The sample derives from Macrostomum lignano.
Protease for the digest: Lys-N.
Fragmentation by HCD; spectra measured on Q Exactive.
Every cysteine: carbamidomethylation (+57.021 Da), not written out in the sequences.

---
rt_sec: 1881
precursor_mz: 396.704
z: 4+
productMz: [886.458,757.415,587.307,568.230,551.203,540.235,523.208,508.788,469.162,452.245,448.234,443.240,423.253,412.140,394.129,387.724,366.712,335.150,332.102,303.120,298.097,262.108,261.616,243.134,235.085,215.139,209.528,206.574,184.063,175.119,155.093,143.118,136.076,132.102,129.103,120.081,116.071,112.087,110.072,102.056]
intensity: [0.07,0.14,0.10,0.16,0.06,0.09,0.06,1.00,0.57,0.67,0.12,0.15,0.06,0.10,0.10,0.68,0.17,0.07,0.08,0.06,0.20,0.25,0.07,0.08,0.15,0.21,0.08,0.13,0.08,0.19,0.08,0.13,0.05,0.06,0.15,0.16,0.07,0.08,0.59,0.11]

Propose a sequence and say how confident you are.
HCNGVLEGIRICR (prob. 99%)

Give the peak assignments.
508.788: y8^2
387.724: y6^2
452.245: y7^2
110.072: imm H
469.162: b4
215.139: internal LE-28
298.097: b2
175.119: y1
568.230: b5
235.085: b4^2
443.240: y7-18^2
757.415: y6-17
206.574: b3^2
448.234: y3
102.056: imm E
587.307: y4-17
394.129: b3-18
412.140: b3
540.235: a5
332.102: internal CNG
112.087: imm R-17
243.134: internal LE
335.150: y2
886.458: y7-17
551.203: b5-17

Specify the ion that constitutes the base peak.
The peak at m/z 508.788 is y8^2: the last 8 residues (LEGIRICR), charge 2+.

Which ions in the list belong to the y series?
y1, y2, y3, y6, y7 and y8.